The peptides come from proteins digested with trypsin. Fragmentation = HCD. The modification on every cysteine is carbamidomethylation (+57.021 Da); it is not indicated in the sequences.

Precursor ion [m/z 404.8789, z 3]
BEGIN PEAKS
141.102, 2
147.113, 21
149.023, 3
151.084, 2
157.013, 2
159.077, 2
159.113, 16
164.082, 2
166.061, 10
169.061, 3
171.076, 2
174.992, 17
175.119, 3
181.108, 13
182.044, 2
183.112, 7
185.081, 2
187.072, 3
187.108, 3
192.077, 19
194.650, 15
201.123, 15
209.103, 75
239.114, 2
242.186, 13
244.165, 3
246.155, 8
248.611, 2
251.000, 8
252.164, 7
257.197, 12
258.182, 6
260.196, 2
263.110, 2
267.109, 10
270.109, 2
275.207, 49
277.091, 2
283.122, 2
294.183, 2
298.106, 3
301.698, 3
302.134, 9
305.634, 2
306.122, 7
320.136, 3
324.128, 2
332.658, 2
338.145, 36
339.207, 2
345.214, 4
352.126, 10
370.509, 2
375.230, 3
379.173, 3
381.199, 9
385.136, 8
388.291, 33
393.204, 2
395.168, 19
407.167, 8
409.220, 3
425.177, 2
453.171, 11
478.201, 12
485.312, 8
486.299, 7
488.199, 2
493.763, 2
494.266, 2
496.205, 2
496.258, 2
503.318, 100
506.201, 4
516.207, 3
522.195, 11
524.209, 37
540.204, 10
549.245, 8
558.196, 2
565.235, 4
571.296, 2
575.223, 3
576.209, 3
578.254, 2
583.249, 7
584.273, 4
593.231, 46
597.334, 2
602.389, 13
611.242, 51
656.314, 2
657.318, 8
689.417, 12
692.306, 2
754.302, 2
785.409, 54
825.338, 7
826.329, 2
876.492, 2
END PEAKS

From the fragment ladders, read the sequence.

The precursor, m/z 404.8789 with charge state 3+, has neutral mass 1211.615 Da.

y ladder (C-terminus first), start = water + proton (19.018):
y1 147.113: +128.095 = K
y2 275.207: +128.094 = K
y3 388.291: +113.084 = L/I
y4 503.318: +115.027 = D
y5 602.389: +99.071 = V
y6 689.417: +87.028 = S
Whole peptide (MH+) minus the last y ion: 523.21 = a stretch that the mass alone does not identify

b ions read from the N-terminal end; the starting point is a proton (1.007):
b2 209.103: +208.096 = maybe A + H; order not shown
b3 338.145: +129.042 = E
b4 395.168: +57.023 = G
b5 524.209: +129.041 = E
b6 611.242: +87.033 = S
b8 825.338: +214.096 = maybe D + V; order not shown
From the final b ion to the full peptide (MH+, water subtracted): 369.27 = a stretch that the mass alone does not identify

So far the sequence reads <208.096>EGESVDLKK, with masses in place of the unread parts. L is written for L/I.

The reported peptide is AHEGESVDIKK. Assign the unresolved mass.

208.096 Da is AH, whose residues add up to 208.096.
Total: 1211.615 Da calculated, 1211.615 Da from the precursor.

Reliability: 0.99
Peak labels: 147.113 y1, 275.207 y2, 388.291 y3, 194.650 y3²⁺, 503.318 y4, 252.164 y4²⁺, 602.389 y5, 301.698 y5²⁺, 689.417 y6, 345.214 y6²⁺, 571.296 y10²⁺, 381.199 y10³⁺, 209.103 b2, 338.145 b3, 395.168 b4, 524.209 b5, 611.242 b6, 306.122 b6²⁺, 825.338 b8, 257.197 y2-H2O, 258.182 y2-NH3, 485.312 y4-H2O, 493.763 y9-H2O²⁺, 320.136 b3-H2O, 506.201 b5-H2O, 593.231 b6-H2O, 692.306 b7-H2O, 181.108 a2, 583.249 a6, 159.077 internal EG-CO, 159.113 internal SV-CO, 169.061 internal EG-H2O, 187.072 internal EG, 187.108 internal SV, 239.114 internal HE-CO, 242.186 internal IK, 267.109 internal HE, 302.134 internal SVD, 324.128 internal HEG, 453.171 internal HEGE, 494.266 y9-H2O²⁺ 13C